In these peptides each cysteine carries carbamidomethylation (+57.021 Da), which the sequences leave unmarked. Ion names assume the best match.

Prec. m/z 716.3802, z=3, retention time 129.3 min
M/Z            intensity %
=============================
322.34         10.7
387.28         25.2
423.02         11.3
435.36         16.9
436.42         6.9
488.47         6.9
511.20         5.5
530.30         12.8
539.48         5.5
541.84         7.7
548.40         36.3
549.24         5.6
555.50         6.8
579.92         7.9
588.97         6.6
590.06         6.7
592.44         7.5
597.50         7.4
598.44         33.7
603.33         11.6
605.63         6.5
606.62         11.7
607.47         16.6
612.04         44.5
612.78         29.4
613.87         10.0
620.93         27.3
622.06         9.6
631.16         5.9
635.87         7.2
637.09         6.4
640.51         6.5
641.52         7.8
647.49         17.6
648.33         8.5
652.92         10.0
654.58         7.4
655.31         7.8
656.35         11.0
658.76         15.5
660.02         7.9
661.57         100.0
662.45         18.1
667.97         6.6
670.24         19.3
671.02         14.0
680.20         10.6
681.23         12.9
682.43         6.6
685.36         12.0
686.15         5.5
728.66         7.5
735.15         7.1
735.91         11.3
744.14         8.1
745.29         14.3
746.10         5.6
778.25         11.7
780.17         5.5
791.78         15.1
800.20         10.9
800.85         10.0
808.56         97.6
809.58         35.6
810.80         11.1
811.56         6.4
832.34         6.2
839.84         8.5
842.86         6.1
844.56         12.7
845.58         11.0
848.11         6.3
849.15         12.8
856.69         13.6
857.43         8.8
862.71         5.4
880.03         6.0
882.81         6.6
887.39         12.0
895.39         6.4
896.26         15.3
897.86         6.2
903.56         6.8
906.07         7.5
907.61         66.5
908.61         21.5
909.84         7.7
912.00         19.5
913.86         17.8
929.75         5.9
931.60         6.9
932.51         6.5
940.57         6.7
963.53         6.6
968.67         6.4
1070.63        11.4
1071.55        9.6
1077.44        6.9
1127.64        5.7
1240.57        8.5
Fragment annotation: y2 +FR = 322.34, y3 +L = 435.36, y4 +L = 548.40, y5 +L = 661.57, y6 +F = 808.56, y7 +V = 907.61, y8 +Y = 1070.63, y9 +G = 1127.64, y12^2 +AGN = 685.36, y16^2 = 912.00, y17^2 +I = 968.67, b12 = 1077.44, b12^2 = 539.48, b13 +Y = 1240.57, b13^2 = 620.93, b14^2 +V = 670.24, b15^2 +F = 744.14, b17^2 +LL = 857.43, b18^2 +L = 913.86, b13-H2O^2 = 612.04, b12-H2O^2 or y4-H2O = 530.30, y3+i = 436.42, y4+i = 549.24, y5+i = 662.45, y6+i = 809.58, y7+i = 908.61, y8+i = 1071.55
Proposed sequence: GPGICHGVAGNGYVFLLLFR - near certain, 99%
PTMs: only the fixed ones
Mass error: +1.9 ppm
Bonds covered: 11 of 19
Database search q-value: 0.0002
Taxon: Drosophila melanogaster
Order not shown by the fragments: G1-G3, C5-V8, A9-N11, F19-R20

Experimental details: Sample from Drosophila melanogaster. The sample: material: whole larvae; genotype: act-Gal4, Gal80ts > UAS-Ihog-RFP; treatment: RFP-Trap pull-down of Ihog-RFP; time: 18 h transgene expression; extract: RFP-Trap immunoprecipitate. Proteins were cut into peptides with trypsin. Instrument and fragmentation method: LTQ Orbitrap Velos, CID. Fragment m/z values are accurate only to about 0.5.